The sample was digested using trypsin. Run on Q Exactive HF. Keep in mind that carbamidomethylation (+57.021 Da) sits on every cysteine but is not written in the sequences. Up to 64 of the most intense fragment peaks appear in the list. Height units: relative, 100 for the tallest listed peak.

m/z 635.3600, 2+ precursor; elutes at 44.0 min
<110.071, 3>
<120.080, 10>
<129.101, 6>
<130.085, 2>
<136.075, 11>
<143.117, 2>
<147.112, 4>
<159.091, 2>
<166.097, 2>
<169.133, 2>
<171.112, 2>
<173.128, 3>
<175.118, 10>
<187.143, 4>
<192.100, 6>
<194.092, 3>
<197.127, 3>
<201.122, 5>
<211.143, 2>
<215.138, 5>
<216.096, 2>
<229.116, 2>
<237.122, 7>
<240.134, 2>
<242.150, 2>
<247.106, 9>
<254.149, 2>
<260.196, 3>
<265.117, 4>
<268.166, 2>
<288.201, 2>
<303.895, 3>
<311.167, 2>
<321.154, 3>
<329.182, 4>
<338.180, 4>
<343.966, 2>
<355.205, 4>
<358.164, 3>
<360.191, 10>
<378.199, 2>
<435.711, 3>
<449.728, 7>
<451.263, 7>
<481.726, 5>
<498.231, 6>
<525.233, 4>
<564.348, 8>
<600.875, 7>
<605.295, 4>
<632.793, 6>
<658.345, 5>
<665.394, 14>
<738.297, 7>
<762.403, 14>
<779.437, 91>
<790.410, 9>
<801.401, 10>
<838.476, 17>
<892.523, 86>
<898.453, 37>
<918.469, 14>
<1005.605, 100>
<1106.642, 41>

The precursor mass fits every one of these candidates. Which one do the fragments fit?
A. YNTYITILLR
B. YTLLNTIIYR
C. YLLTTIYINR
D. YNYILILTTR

Answer B: YTLLNTIIYR.

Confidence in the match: firm, 99%
Peak annotations:
y1+	175.118
y2+	338.180
y3+	451.263
y4+	564.348
y5+	665.394
y6+	779.437
y7+	892.523
y8+	1005.605
y9+	1106.642
b2+	265.117
b3+	378.199
y2-NH3+	321.154
y6-NH3+	762.403
b2-H2O+	247.106
b3-H2O+	360.191
a2+	237.122
internal-TL-CO	187.143
internal-TL-H2O	197.127
internal-TL	215.138
internal-NT	216.096
internal-LNT-H2O	311.167
internal-LNT	329.182
Y immonium	136.075